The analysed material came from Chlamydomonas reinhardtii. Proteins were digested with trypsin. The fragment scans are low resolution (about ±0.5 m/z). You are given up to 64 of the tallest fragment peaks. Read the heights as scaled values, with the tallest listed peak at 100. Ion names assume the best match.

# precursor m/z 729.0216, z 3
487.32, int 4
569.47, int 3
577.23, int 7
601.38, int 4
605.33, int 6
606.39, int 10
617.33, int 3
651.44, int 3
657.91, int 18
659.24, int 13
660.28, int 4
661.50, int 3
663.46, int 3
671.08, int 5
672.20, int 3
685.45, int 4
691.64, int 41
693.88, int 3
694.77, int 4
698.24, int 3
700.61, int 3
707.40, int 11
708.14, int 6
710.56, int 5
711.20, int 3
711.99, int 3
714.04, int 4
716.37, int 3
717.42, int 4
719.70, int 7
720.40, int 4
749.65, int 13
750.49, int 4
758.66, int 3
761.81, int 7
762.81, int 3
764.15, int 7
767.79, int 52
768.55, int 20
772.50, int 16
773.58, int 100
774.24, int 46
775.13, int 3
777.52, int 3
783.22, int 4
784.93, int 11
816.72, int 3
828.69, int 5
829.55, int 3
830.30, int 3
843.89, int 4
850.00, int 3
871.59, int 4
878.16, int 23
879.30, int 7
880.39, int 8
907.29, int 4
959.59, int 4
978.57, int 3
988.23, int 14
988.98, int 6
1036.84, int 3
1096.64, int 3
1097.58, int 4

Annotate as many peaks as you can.
487.32 y5 | 617.33 b5 | 657.91 b11(2+) | 659.24 y7 or y18(3+) | 691.64 y19(3+) | 707.40 b12(2+) | 749.65 y14(2+) | 772.50 y8 | 784.93 y15(2+) | 871.59 y9 | 878.16 y16(2+) | 988.23 y18(2+)

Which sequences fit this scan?
LPGYWAAC(+57.02)EEHVLGDVAAAR (confidence 0.99)

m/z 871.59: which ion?
The peak at m/z 871.59 is y9: the last 9 residues (VLGDVAAAR), charge 1+.

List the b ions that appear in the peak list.
b5, b11 and b12.

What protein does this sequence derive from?
RRM domain-containing protein (CHLRE_12g546700v5, A0A2K3D6H8), residues 481 to 500.

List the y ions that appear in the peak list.
y5, y8, y9, y14, y15, y16, y18 and y19.